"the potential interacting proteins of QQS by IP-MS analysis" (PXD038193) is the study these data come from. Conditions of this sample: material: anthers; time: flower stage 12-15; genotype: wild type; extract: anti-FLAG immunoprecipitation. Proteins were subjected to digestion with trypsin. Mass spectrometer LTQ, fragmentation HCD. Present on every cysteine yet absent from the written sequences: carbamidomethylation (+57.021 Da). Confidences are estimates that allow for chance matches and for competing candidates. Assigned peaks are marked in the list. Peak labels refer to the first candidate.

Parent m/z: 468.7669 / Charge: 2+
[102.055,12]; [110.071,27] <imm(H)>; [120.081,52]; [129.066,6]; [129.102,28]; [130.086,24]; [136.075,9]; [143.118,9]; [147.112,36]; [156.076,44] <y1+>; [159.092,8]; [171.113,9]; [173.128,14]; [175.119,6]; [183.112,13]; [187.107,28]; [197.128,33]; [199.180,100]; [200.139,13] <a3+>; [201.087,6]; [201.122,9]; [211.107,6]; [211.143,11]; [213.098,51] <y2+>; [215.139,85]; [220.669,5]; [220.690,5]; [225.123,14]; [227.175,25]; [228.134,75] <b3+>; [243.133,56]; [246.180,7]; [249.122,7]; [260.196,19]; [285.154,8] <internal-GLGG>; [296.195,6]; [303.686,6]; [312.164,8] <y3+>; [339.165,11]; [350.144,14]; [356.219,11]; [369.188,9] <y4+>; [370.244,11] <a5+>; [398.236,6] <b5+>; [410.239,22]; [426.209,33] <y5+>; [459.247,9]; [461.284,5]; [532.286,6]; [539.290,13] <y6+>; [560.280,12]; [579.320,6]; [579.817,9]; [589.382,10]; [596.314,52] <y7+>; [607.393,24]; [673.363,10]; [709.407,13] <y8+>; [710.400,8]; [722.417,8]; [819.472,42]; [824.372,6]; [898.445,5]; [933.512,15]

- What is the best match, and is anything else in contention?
  GGILGLGGVGH
Match probability: 99%
Not ruled out: none close

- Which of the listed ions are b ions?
  b3 and b5.

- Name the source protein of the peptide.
  Cinnamyl alcohol dehydrogenase 4 (CAD4, P48523), residues 185 to 195; the same sequence is also encoded elsewhere (other genes: 2).